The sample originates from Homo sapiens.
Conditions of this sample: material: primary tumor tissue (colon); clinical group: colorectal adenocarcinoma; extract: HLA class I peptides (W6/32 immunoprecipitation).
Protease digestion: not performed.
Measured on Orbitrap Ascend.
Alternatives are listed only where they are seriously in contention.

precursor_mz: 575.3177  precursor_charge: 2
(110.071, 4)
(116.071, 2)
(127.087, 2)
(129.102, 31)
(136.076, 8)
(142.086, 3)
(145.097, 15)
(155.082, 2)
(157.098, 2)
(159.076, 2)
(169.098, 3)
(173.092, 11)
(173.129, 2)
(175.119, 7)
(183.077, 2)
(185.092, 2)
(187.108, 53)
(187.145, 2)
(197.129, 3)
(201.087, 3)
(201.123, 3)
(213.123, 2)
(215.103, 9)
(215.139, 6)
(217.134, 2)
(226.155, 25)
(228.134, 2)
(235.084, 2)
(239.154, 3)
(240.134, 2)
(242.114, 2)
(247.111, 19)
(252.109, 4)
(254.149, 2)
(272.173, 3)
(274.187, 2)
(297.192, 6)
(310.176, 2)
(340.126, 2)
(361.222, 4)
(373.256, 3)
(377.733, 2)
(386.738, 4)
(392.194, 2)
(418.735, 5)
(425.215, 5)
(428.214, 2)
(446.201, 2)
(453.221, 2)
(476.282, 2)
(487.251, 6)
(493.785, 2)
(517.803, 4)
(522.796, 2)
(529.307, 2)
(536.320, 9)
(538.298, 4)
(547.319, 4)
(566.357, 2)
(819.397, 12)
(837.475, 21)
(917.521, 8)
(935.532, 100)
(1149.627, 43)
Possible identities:
1) DVVDGKYVVR (prob. 99%)
Elemental formula: C51H84N14O16
Share of listed intensity explained: 50%
Bond coverage: 8 of 9
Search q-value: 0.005
Source protein: Beta/gamma crystallin domain-containing protein 1 (CRYBG1, Q9Y4K1)
Taxon: Homo sapiens
Measured neutral mass: 1148.621 Da
Annotation:
- imm(Y), 136.076
- y1+, 175.119
- a2+, 187.108
- b2+, 215.103
- y2+, 274.187
- y6++, 361.222
- y3+, 373.256
- y7++, 418.735
- y9++, 517.803
- y4+, 536.320
- y8-H2O+, 917.521
- y8+, 935.532
- p+, 1149.627